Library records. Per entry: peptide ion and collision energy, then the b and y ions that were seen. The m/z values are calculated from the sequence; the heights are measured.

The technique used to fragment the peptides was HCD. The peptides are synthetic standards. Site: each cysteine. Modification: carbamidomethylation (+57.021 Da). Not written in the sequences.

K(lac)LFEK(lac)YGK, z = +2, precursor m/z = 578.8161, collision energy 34
[147.113, 7%] (y(1))
[204.134, 16%] (y(2))
[284.160, 1%] (y(4) 2+)
[314.207, 17%] (b(2))
[367.198, 34%] (y(3))
[422.216, 2%] (y(6) 2+)
[461.276, 11%] (b(3))
[567.314, 27%] (y(4))
[590.318, 6%] (b(4))
[696.356, 20%] (y(5))
[790.435, 2%] (b(5))
[843.425, 100%] (y(6))
[956.509, 29%] (y(7))

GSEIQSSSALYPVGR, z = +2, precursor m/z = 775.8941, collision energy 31
[145.061, 10%] (b(2))
[175.119, 100%] (y(1))
[232.140, 33%] (y(2))
[274.103, 30%] (b(3))
[387.187, 43%] (b(4))
[388.227, 1%] (y(7) 2+)
[428.262, 62%] (y(4))
[515.246, 10%] (b(5))
[591.325, 23%] (y(5))
[704.409, 15%] (y(6))
[862.478, 10%] (y(8))
[949.510, 22%] (y(9))
[960.463, 16%] (b(10))
[1036.542, 40%] (y(10))
[1123.527, 2%] (b(11))
[1164.601, 29%] (y(11))
[1220.579, 4%] (b(12))
[1376.669, 15%] (b(14))

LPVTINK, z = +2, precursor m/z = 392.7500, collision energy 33
[147.113, 20%] (y(1))
[211.144, 16%] (b(2))
[261.156, 93%] (y(2))
[336.208, 79%] (y(6) 2+)
[374.240, 24%] (y(3))
[411.260, 11%] (b(4))
[475.287, 100%] (y(4))
[574.356, 67%] (y(5))
[671.409, 40%] (y(6))

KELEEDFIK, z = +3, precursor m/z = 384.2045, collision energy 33
[147.113, 100%] (y(1))
[204.136, 4%] (y(3) 2+)
[258.145, 33%] (b(2))
[260.197, 50%] (y(2))
[371.229, 61%] (b(3))
[407.265, 28%] (y(3))
[500.271, 15%] (b(4))
[522.292, 31%] (y(4))
[629.314, 4%] (b(5))
[651.335, 11%] (y(5))
[744.341, 14%] (b(6))

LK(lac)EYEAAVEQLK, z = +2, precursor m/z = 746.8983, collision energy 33
[147.113, 50%] (y(1))
[260.197, 14%] (y(2))
[314.207, 74%] (b(2))
[388.255, 13%] (y(3))
[443.250, 34%] (b(3))
[444.245, 4%] (y(8) 2+)
[517.298, 34%] (y(4))
[616.366, 18%] (y(5))
[687.404, 39%] (y(6))
[690.356, 6%] (y(11) 2+)
[758.441, 41%] (y(7))
[887.483, 35%] (y(8))
[1050.547, 56%] (y(9))
[1179.589, 100%] (y(10))
[1379.705, 5%] (y(11))